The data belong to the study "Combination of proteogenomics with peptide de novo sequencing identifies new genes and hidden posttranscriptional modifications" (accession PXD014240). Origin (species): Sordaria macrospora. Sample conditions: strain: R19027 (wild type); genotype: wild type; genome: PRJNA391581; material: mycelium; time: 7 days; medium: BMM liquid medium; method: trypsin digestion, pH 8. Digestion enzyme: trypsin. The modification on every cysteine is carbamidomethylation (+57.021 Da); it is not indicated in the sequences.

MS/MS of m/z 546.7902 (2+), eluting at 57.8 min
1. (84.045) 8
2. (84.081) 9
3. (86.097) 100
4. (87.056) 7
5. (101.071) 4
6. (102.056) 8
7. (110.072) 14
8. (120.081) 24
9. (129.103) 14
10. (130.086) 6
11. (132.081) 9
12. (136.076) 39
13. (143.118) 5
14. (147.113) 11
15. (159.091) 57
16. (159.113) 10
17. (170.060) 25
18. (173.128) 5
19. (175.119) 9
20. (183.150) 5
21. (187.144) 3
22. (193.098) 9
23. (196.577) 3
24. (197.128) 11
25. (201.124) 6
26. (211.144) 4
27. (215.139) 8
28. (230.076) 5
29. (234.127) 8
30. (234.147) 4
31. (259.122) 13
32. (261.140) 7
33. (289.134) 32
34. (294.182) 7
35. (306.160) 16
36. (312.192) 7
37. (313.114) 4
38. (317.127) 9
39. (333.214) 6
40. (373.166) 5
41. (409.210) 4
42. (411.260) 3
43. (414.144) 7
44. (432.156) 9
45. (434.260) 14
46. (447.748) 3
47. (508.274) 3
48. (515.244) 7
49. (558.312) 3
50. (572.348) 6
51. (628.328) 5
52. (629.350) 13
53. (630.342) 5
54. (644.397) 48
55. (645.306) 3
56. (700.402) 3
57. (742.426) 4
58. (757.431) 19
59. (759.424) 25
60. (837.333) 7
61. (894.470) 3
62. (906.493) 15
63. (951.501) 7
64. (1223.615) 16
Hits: {"WFDPITVSK": "99%"}
PTMs: none
Calculated monoisotopic mass: 1091.5651 Da
Precursor error: +0.6 ppm
Explained intensity: 53%
Backbone bonds with an ion: 7 of 8
Protein match: CRAL-TRIO domain-containing protein (SMACR_03012, A0A8S8ZM19)
Taxon: Sordaria macrospora
Precursor neutral mass: 1091.566 Da
What each peak is: imm(K-17) at 84.081 | imm(L/I) at 86.097 | imm(F) at 120.081 | y1-18 at 129.103 | y1-17 at 130.086 | y1 at 147.113 | imm(W) at 159.091 | internal-TV-28 at 173.128 | internal-PI-28 at 183.150 | internal-IT-28 at 187.144 | internal-IT-18 at 197.128 | internal-TV at 201.124 | internal-PI at 211.144 | internal-IT at 215.139 | y2 at 234.147 | internal-PIT-18 at 294.182 | a2 at 306.160 | internal-PIT at 312.192 | y3 at 333.214 | internal-PITV at 411.260 | y4 at 434.260 | y6 at 644.397 | y7 at 759.424 | y8 at 906.493
Apparently also in the isolation window: NDTLALIGYGSQGHGQGLNLR (4+, m/z 546.78): y1 at 175.119 | b2 at 230.076 | b5 at 515.244 | y5 at 572.348 | b6 at 628.328 | y7 at 757.431 | y12 at 1223.615